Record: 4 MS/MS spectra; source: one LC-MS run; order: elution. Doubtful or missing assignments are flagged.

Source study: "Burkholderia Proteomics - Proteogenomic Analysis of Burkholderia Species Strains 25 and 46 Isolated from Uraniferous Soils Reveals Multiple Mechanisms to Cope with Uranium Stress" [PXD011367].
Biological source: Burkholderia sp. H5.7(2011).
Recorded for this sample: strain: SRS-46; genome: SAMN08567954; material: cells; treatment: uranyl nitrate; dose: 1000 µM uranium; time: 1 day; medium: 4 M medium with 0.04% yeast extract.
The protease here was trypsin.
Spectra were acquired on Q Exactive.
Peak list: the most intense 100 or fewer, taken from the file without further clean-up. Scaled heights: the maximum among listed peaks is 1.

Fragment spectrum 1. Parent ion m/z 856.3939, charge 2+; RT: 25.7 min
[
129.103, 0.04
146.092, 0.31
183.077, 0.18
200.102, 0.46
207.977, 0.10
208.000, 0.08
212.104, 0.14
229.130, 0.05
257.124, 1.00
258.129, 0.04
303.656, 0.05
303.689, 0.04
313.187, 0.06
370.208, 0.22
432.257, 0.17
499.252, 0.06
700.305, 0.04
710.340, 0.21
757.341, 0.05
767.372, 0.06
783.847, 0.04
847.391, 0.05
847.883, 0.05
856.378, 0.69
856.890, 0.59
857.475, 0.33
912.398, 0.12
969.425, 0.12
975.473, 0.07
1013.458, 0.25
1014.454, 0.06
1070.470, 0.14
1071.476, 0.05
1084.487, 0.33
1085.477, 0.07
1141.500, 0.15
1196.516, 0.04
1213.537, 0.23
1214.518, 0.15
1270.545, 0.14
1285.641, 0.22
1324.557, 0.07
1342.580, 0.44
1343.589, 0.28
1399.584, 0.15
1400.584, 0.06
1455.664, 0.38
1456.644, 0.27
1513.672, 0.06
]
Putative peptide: (cam)-AQIEEATSDYDREK
Confidence: about even, 60%
Close rivals: AQIE(cam)EATSDYDREK (less likely, 5%)
Ions assigned (first sequence): 129.103 -> y1-H2O, 229.130 -> a2, 257.124 -> b2, 258.129 -> b2 iso1, 370.208 -> b3, 432.257 -> y3, 499.252 -> b4, 710.340 -> y5, 783.847 -> y13-NH3++, 847.391 -> p-H2O++, 847.883 -> p-NH3++, 912.398 -> y7, 1013.458 -> y8, 1014.454 -> y8 iso1, 1084.487 -> y9, 1196.516 -> y10-NH3, 1213.537 -> y10, 1324.557 -> y11-H2O, 1342.580 -> y11, 1343.589 -> y11 iso1, 1455.664 -> y12

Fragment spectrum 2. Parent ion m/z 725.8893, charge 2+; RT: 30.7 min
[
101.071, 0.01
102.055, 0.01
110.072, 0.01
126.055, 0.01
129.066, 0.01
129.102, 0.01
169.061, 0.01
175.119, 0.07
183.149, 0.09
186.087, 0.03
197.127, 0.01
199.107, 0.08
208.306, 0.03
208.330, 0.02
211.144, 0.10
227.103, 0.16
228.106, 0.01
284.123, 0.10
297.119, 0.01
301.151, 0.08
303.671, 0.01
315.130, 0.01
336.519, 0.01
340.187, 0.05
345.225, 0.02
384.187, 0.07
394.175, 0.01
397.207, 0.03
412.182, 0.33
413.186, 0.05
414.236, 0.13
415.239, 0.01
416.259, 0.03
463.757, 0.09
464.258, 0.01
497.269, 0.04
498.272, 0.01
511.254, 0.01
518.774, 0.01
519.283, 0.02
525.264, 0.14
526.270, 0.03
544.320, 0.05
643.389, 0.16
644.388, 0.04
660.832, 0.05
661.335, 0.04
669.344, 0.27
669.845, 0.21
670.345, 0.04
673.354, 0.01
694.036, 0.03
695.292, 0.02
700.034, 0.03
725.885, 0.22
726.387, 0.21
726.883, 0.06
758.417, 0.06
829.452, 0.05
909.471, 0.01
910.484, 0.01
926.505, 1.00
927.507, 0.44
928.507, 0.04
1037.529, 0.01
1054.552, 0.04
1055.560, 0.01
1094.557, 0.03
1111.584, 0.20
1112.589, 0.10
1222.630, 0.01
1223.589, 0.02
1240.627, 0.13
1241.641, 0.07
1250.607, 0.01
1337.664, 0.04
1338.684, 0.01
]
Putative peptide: IPEGQPAD(me)AQAAIR
Confidence: about even, 55%
Close rivals: IPEGQPADAQAAIR(me) (less likely, 5%)
Ions assigned (first sequence): 101.071 -> imm(Q), 102.055 -> imm(E), 175.119 -> y1, 183.149 -> a2, 186.087 -> int. GQ, 199.107 -> int. PE-CO, 211.144 -> b2, 227.103 -> int. PE, 228.106 -> int. PE iso1, 284.123 -> int. PEG, 297.119 -> int. EGQ-H2O, 315.130 -> int. EGQ, 340.187 -> b3, 397.207 -> b4, 412.182 -> int. PEGQ, 413.186 -> int. PEGQ iso1, 463.757 -> y9++, 464.258 -> y9++ iso1, 497.269 -> a5, 498.272 -> a5 iso1, 518.774 -> y10-H2O++, 525.264 -> b5, 526.270 -> b5 iso1, 660.832 -> y13-NH3++, 661.335 -> y13-NH3++ iso1, 669.344 -> y13++, 669.845 -> y13++ iso1, 670.345 -> y13++ iso2, 725.885 -> p++, 726.387 -> p++ iso1, 726.883 -> p++ iso2, 758.417 -> y7, 829.452 -> y8, 909.471 -> y9-NH3, 926.505 -> y9, 927.507 -> y9 iso1, 928.507 -> y9 iso2, 1037.529 -> y10-NH3, 1054.552 -> y10, 1055.560 -> y10 iso1, 1094.557 -> y11-NH3, 1111.584 -> y11, 1112.589 -> y11 iso1, 1222.630 -> y12-H2O, 1223.589 -> y12-NH3, 1240.627 -> y12, 1337.664 -> y13

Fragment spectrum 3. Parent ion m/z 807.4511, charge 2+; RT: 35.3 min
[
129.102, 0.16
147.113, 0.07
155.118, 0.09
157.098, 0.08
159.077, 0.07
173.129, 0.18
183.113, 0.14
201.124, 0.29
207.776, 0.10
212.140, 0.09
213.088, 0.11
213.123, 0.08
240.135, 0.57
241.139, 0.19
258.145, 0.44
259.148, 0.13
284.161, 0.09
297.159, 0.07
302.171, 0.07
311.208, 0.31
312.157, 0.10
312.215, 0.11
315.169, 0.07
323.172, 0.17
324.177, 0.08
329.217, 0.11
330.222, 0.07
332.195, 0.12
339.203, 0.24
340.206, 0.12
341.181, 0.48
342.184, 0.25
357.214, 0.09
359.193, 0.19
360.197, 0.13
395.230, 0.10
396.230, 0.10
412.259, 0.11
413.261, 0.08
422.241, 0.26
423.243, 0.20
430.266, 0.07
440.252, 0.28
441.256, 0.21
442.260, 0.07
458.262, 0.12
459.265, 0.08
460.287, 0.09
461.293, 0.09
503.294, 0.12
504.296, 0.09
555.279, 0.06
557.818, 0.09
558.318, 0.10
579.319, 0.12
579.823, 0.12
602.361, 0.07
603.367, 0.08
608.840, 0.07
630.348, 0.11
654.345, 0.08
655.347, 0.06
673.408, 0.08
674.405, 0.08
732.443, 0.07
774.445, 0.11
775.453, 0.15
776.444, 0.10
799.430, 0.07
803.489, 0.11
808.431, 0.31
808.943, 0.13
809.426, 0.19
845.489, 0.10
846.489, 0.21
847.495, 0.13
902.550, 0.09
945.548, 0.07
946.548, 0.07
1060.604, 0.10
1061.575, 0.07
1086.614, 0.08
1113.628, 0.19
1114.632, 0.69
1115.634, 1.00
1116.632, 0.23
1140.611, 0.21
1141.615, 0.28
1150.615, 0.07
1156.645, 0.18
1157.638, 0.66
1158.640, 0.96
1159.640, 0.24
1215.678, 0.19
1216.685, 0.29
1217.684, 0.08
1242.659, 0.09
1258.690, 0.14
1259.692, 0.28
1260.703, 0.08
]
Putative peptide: VGTVTPDVATAVK(carb)NAK
Confidence: highly likely, 90%
Ions assigned: 129.102 -> a2, 147.113 -> y1, 157.098 -> b2, 201.124 -> y2-NH3, 240.135 -> b3-H2O, 241.139 -> b3-H2O iso1, 258.145 -> b3, 259.148 -> b3 iso1, 284.161 -> int. TVT-H2O, 302.171 -> int. TVT, 312.157 -> int. PDV, 315.169 -> y3-NH3, 329.217 -> a4, 332.195 -> y3, 339.203 -> b4-H2O, 340.206 -> b4-H2O iso1, 357.214 -> b4, 359.193 -> int. GTVT, 430.266 -> a5, 440.252 -> b5-H2O, 458.262 -> b5, 503.294 -> y4, 555.279 -> int. PDVATA, 602.361 -> y5, 673.408 -> y6, 774.445 -> y7, 845.489 -> y8, 1156.645 -> y11

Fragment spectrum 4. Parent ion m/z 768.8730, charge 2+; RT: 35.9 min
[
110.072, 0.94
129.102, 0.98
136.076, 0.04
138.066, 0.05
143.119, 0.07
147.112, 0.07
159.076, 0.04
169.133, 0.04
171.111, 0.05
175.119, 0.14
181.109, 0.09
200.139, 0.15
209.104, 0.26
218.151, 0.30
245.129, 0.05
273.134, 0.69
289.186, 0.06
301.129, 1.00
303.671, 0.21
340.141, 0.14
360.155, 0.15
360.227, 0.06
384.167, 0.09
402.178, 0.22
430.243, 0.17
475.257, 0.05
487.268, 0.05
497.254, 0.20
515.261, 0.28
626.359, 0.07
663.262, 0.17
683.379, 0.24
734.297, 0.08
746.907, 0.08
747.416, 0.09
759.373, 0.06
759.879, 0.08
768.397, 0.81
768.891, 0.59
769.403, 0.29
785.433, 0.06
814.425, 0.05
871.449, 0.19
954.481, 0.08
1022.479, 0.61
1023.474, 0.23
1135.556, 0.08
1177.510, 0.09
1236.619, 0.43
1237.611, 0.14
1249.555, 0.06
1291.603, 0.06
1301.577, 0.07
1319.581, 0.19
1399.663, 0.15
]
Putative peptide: no confident match